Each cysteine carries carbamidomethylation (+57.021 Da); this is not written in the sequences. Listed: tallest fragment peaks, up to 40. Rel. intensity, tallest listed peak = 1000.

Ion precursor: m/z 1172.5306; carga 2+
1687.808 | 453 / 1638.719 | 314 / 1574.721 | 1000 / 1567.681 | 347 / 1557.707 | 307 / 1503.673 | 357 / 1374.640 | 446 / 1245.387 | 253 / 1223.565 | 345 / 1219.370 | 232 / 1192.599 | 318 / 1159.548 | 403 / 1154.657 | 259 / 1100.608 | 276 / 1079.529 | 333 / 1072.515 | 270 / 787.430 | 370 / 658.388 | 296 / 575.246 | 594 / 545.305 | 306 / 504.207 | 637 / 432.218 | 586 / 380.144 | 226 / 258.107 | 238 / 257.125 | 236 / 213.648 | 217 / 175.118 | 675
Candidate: ATYDAAIAENTSM(ox)SDELIQER (probable)
Modified residues: oxidation on M13
Theoretical neutral mass: 2343.0536 Da
Error: -3.0 ppm
Bond coverage: 8 of 20
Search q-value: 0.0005
Protein match: Chromosome partitioning protein ParA (Fjoh_4571, A5FB50)
Residues: 63-83
Protein's organism: Flavobacterium johnsoniae
Measured neutral mass: 2343.047 Da
Order taken from the database: A1-I7, E9-T11, S12-D15, Q19-E20
Ions assigned:
* 175.118 = y1
* 258.107 = internal-QE
* 380.144 = internal-TYD
* 432.218 = y3
* 504.207 = b5-H2O
* 545.305 = y4
* 575.246 = b6-H2O
* 658.388 = y5
* 787.430 = y6
* 1159.548 = y10-CH4SO
* 1223.565 = y10
* 1374.640 = y12-CH4SO
* 1567.681 = y13
* 1574.721 = y14-CH4SO
* 1638.719 = y14
* 1687.808 = y15-CH4SO

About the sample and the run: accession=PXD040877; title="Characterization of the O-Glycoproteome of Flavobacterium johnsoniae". Organism: Flavobacterium johnsoniae UW101. Sample conditions: strain: UW101; extract: SDS-PAGE gel bands, trypsin digest. Protease for the digest: trypsin. Instrument | Orbitrap Fusion Lumos.